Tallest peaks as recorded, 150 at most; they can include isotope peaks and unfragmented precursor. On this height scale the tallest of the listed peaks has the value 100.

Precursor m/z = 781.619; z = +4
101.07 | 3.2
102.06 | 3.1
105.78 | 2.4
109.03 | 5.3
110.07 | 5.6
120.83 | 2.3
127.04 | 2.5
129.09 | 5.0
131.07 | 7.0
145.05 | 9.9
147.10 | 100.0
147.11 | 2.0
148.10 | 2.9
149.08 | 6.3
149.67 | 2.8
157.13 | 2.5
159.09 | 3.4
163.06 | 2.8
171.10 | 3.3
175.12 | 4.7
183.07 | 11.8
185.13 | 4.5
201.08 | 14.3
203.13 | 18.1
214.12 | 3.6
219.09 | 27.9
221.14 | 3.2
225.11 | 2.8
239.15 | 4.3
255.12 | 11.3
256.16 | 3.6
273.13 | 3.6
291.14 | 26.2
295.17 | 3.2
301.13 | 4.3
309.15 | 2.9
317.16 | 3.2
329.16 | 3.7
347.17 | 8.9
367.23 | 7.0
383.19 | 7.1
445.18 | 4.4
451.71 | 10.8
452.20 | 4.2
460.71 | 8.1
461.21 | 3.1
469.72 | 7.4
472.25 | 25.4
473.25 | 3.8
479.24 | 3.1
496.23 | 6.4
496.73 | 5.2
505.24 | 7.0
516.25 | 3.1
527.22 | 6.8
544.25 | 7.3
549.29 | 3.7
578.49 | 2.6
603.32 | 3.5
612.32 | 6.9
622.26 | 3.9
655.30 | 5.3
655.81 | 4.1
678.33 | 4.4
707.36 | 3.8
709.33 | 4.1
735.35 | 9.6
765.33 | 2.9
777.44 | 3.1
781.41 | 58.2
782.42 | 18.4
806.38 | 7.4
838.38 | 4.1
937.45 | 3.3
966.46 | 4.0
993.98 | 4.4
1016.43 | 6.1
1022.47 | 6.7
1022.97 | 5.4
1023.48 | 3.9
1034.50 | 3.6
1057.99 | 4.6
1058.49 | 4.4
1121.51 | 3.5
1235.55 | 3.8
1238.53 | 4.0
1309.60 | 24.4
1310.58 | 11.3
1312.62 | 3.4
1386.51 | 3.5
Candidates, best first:
1. EGGPRPDQTAAGGGGGAGAHLPPVGEDQDPAER [90%]
Mods: none | Elemental formula: C128H199N43O49 | Calculated mass: 3122.4402 Da | Intensity explained: 22% | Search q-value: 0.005 | Protein: Uncharacterized protein (CHLRE_15g636600v5, A0A2K3CWI5) | Residues: 26-58 | Observed mass: 3122.447 Da | Residues whose order the peaks leave open: E1-D7, Q8-T9, G12-L21, P22-V24, G25-D29, P30-E32
Fragment assignments: Q immonium 101.07 | a1 102.06 | H immonium 110.07 | y1 175.12 | int PVGE 383.19 | b9-H2O++ 460.71 | b9-NH3++ 461.21 | b9++ 469.72 | y4 472.25 | y4 isotope 473.25 | b5-H2O 479.24 | b10-H2O++ 496.23 | b10-H2O++ isotope 496.73 | b10++ 505.24 | y12++ 655.30 | b7 709.33 | y9 1016.43 | y22++ 1022.47 | y22++ isotope 1022.97 | y23++ 1057.99 | y23++ isotope 1058.49 | y12 1309.60

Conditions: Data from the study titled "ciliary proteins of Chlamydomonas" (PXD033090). Sample species: Chlamydomonas reinhardtii. The sample: strain: 21gr (CC-1690, mt+); genotype: wild type; material: cilia. Digested with trypsin. The measurements used Q Exactive HF as the mass spectrometer and HCD for fragmentation.